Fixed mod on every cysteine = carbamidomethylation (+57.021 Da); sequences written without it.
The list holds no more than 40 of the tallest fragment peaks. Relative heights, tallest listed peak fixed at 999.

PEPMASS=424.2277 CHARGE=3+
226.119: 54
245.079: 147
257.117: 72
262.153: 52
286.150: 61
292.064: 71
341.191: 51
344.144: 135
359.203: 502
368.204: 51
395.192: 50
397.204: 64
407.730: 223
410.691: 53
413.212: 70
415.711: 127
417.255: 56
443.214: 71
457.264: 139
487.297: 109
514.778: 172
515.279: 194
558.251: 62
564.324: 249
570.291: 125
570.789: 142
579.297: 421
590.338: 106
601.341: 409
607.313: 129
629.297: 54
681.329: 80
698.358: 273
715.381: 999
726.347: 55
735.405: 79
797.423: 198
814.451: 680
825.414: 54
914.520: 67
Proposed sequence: IEDVVNNKPSR (confidence 0.99)
Calculated monoisotopic mass: 1269.6677 Da | Precursor error: -5.1 ppm | Explained intensity: 73% | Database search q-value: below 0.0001 | Measured neutral mass: 1269.661 Da | Order not shown by the fragments: S10-R11
Fragment matches:
* 262.153 = y2
* 359.203 = y3
* 487.297 = y4
* 601.341 = y5
* 715.381 = y6
* 814.451 = y7
* 407.730 = y7++
* 457.264 = y8++
* 514.778 = y9++
* 579.297 = y10++
* 341.191 = y3-H2O
* 698.358 = y6-NH3
* 797.423 = y7-NH3
* 570.291 = y10-H2O++
* 570.789 = y10-NH3++
* 344.144 = internal EDV
* 443.214 = internal EDVV
* 515.279 = y9++ isotope

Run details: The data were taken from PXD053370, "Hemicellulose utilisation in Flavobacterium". In terms of species, the sample is from Flavobacterium sp. F52. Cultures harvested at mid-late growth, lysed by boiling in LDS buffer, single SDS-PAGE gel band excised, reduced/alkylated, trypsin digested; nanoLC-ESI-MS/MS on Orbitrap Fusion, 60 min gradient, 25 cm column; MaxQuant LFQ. Experimental condition: strain: DSM2064 (UW101); material: whole cells; medium: minimal A medium with xyloglucan. Enzymatic digestion was performed using trypsin. The instrument used was Orbitrap Fusion.